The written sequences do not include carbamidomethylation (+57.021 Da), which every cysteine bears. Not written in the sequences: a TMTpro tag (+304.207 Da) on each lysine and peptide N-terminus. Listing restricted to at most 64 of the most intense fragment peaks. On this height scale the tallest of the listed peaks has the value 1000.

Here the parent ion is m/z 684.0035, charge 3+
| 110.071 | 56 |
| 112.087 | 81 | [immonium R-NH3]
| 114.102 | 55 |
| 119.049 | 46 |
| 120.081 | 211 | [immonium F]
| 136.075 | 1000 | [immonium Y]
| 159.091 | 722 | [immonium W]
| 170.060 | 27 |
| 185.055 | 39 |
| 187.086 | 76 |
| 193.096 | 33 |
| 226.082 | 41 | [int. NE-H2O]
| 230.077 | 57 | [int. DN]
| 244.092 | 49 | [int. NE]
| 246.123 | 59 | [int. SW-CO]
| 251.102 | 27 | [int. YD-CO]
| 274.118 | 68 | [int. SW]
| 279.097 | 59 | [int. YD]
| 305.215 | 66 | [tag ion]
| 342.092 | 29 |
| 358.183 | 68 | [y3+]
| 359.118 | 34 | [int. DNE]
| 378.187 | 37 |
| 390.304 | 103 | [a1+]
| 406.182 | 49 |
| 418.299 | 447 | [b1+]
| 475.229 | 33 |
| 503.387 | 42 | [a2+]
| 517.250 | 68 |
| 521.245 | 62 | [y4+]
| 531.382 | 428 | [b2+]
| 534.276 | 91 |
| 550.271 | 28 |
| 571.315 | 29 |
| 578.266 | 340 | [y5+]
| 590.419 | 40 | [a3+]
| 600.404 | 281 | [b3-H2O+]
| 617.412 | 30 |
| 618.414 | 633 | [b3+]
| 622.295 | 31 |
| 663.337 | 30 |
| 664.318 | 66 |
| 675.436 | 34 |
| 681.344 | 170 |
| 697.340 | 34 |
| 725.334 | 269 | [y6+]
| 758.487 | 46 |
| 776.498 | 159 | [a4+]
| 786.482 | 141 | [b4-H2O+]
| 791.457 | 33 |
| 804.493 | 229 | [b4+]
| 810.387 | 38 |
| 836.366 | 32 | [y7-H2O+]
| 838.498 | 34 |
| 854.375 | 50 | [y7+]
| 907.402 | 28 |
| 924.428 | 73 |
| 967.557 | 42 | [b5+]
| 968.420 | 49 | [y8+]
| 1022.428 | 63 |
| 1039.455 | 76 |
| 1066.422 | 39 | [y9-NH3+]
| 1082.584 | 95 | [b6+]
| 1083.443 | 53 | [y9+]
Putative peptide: LISWYDNEFGYS[Dehydrated]NR
Match confidence: 85%
Alternative assignments: something unlisted (15%)
Elemental formula: C89[13C]7H133N21[15N]2O27; Theoretical neutral mass: 2048.9917 Da; Precursor mass error: -1.5 ppm; Explained intensity: 80%; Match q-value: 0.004; Source protein: Glyceraldehyde-3-phosphate dehydrogenase (GAPDH, P04406); Measured neutral mass: 2048.989 Da; Residues the ladder does not order: S12-R14

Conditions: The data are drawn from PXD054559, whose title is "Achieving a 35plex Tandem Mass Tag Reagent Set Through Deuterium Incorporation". In terms of species, the sample is from Homo sapiens. Experimental condition: material: cells. Enzyme used for proteolysis: trypsin. Peptide fragmentation: HCD.